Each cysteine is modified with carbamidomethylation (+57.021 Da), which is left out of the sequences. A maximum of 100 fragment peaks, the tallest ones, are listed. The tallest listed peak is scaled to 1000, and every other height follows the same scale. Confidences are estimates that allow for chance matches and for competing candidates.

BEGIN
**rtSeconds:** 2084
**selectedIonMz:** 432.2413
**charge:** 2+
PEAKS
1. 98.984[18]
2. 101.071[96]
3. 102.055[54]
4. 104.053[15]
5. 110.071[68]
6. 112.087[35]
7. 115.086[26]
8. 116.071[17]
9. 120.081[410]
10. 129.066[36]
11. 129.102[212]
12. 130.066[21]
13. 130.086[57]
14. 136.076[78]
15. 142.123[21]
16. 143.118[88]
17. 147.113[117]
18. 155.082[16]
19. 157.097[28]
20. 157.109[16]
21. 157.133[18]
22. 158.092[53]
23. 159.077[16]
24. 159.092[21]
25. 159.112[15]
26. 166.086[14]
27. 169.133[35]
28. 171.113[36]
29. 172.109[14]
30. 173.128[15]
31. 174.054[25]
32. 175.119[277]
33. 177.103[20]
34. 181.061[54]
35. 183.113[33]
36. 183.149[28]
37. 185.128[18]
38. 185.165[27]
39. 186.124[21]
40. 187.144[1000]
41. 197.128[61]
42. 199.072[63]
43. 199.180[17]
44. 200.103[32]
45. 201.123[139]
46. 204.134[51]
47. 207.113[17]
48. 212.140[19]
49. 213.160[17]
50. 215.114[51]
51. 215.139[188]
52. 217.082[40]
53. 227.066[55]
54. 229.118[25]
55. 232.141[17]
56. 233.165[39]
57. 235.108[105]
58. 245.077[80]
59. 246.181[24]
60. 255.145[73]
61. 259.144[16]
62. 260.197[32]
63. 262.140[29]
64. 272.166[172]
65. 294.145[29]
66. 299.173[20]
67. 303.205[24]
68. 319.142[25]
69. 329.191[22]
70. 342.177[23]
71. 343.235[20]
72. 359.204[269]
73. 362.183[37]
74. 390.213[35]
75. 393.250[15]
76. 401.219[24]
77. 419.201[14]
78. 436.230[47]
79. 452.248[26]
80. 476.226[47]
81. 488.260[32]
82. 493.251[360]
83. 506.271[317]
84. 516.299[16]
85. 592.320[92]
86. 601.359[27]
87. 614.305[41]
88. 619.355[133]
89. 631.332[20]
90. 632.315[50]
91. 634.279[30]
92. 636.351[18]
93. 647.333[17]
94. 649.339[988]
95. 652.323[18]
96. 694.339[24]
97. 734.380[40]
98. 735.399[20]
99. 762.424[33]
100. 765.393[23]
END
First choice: TLGVGGFGR (almost certain)
Modifications: none
Chemical formula: C38H62N12O11
Calculated mass: 862.4661 Da
Bonds covered: 7 of 8
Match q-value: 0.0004
Precursor neutral mass: 862.468 Da
Order not fixed by the main ion series: G6-F7
Annotation:
* 175.119 = y1
* 232.141 = y2
* 436.230 = y4
* 493.251 = y5
* 592.320 = y6
* 649.339 = y7
* 762.424 = y8
* 215.139 = b2
* 157.109 = y1-H2O
* 158.092 = y1-NH3
* 215.114 = y2-NH3
* 362.183 = y3-NH3
* 419.201 = y4-NH3
* 476.226 = y5-NH3
* 632.315 = y7-NH3
* 197.128 = b2-H2O
* 187.144 = a2
* 129.102 = GV-CO internal
* 143.118 = LG-CO internal
* 157.097 = GV internal
* 171.113 = LG internal
* 319.142 = GGFG internal
* 112.087 = immonium R-NH3
* 120.081 = immonium F

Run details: The proteins were cleaved with trypsin. What were the spectra measured on? Orbitrap Fusion Lumos.